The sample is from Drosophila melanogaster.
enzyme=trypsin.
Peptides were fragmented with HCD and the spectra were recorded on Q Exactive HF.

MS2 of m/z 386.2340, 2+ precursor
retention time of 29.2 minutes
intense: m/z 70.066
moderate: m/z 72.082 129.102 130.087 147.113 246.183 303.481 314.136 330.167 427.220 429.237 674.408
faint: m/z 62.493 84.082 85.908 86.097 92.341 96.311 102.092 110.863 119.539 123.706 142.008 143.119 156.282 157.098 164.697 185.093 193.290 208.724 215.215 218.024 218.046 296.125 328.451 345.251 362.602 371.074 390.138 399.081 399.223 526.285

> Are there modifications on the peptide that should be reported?
No modifications to list.

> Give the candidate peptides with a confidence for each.
PSELVVK (very strong)

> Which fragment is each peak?
m/z 147.113: y1
m/z 246.183: y2
m/z 345.251: y3
m/z 674.408: y6
m/z 185.093: b2
m/z 314.136: b3
m/z 427.220: b4
m/z 526.285: b5
m/z 129.102: y1-H2O
m/z 130.087: y1-NH3
m/z 296.125: b3-H2O
m/z 157.098: a2
m/z 399.223: a4
m/z 330.167: int SEL
m/z 429.237: int SELV
m/z 70.066: imm(P)
m/z 72.082: imm(V)
m/z 84.082: imm(K-NH3)
m/z 86.097: imm(L/I)

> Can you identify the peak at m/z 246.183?
Peak m/z 246.183 -> y2: the last 2 residues (VK), charge 1+.

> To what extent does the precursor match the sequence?
The m/z should be 386.2342 in theory, so the error is -0.5 ppm.

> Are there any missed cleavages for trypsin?
It has none.